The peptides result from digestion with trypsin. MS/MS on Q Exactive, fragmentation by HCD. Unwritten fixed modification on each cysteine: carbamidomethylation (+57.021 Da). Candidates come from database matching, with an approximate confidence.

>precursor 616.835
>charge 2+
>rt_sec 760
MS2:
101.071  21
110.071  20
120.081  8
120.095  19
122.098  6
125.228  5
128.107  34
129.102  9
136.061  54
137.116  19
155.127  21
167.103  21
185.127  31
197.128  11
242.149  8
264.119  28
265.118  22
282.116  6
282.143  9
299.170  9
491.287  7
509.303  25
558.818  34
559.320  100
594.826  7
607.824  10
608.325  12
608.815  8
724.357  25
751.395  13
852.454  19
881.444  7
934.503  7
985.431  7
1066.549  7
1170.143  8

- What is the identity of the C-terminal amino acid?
  Arginine (R)

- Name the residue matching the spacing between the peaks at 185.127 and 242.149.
  The separation is 57.022, consistent with glycine (G) at residue mass 57.021.

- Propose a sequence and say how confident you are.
  DR[Label:13C(6)15N(4)]VTNQPIGGR[Label:13C(6)15N(4)]
How sure: 99%

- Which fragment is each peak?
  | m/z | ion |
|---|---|
| 185.127 | y1 |
| 242.149 | y2 |
| 299.170 | y3 |
| 509.303 | y5 |
| 852.454 | y8 |
| 559.320 | y10^2 |
| 282.143 | b2 |
| 724.357 | b6 |
| 934.503 | b8 |
| 265.118 | b2-17 |
| 607.824 | precursor-18^2 |
| 608.325 | precursor-17^2 |
| 101.071 | imm. Q |

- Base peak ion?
  m/z 559.320 is identified as y10^2, representing the last 10 residues (RVTNQPIGGR), charge 2+.

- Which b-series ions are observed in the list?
  b2, b6 and b8.

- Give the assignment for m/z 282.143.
  The ion b2 gives the peak at m/z 282.143; it corresponds to the first 2 residues (DR), charge 1+.